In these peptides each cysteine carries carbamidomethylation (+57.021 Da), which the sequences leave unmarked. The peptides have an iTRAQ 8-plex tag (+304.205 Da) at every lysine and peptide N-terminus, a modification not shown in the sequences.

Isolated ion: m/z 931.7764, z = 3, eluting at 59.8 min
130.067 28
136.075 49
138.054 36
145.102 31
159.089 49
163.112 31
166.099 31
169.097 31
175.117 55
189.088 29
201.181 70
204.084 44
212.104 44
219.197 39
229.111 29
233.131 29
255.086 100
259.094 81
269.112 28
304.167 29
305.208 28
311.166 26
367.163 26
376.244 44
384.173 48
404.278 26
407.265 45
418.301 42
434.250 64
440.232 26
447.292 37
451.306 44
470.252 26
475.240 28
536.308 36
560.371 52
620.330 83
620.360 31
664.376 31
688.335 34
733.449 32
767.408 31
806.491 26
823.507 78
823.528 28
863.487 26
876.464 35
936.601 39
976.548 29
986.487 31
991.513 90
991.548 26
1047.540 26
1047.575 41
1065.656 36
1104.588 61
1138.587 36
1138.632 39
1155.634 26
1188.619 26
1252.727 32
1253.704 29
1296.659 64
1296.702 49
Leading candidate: AAINTSNAGVEEAMNWLLSHMDD
Certainty: low
Observed mass: 2792.307 Da
Fragment annotation: 259.09 = y4^2+; 376.24 = b1; 447.29 = b2; 560.37 = b3; 976.55 = b7; 1047.58 = b8; 1104.59 = b9; 159.09 = imm W

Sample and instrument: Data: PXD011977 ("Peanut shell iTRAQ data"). Sample organism: Arachis hypogaea. The enzyme used for digestion was trypsin. Mass spectrometer: TripleTOF 5600.